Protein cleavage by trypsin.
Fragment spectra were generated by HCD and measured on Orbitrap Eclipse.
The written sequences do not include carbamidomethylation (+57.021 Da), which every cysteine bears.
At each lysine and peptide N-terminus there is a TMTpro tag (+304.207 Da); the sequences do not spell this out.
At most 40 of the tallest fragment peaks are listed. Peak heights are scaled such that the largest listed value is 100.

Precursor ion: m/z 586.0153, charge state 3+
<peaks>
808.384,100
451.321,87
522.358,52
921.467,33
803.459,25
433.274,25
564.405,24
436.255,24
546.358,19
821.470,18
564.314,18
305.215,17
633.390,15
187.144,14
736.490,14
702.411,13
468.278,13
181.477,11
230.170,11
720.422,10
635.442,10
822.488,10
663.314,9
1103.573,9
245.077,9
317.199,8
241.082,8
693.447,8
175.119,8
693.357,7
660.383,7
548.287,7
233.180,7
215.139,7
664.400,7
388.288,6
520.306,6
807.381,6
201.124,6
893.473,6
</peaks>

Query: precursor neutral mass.
Applying (m/z − 1.00728) × 3 yields 1755.024 Da.

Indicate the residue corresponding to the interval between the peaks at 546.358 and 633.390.
The step is 87.032; serine (S) has residue mass 87.032 and matches it.

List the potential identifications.
- QLSSTIEELK - confident

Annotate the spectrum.
305.22 [whole tag]; 433.27 [b1]; 451.32 [y1]; 546.36 [b2]; 564.41 [y2]; 633.39 [b3]; 693.45 [y3]; 702.41 [b4-H2O]; 720.42 [b4]; 803.46 [b5-H2O]; 821.47 [b5]; 822.49 [y4]

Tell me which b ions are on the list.
b1, b2, b3, b4 and b5.

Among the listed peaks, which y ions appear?
y1, y2, y3 and y4.

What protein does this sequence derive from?
Golgin subfamily A member 2 (Golga2, Q921M4, Mus musculus), residues 175 to 184.